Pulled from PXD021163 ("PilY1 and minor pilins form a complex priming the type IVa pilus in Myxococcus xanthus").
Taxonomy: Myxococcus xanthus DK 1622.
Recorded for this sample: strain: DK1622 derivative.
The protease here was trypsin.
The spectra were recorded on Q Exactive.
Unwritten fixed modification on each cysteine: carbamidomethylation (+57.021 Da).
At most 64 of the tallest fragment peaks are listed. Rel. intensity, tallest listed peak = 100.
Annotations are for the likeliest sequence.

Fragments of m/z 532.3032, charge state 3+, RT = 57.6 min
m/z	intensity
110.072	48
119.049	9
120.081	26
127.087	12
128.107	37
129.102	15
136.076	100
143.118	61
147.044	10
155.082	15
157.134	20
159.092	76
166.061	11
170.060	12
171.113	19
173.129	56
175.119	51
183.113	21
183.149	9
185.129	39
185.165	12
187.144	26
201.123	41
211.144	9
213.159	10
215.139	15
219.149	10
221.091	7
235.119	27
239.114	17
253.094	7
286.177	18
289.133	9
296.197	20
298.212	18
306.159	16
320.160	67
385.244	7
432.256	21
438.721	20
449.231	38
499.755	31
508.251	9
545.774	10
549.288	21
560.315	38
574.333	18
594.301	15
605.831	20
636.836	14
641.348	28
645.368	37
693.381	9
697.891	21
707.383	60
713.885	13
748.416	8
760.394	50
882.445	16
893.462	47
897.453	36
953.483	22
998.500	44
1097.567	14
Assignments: a2+ (173.129), y1+ (175.119), y8+ (760.394), immonium H (110.072), y10+ (998.500), b2+ (201.123), y9++ (449.231), y7+ (645.368), y9+ (897.453), y10++ (499.755), y13++ (641.348), y14++ (697.891), b2-H2O+ (183.113), y11++ (549.288), y12++ (605.831), b3-H2O+ (296.197), int. LAL (298.212), int. TLA (286.177), y6+ (574.333), y11+ (1097.567), y15++ (748.416), b4+ (385.244)
Suggested sequence: VTLALVTHDAGGLTAR (confidence 0.99)
Mods: none
Molecular formula: C69H119N21O22
Calculated monoisotopic mass: 1593.8839 Da
Intensity explained: 39%
Bonds covered: 11 of 15
Protein's organism: Myxococcus xanthus
Order not fixed by the main ion series: G11-A15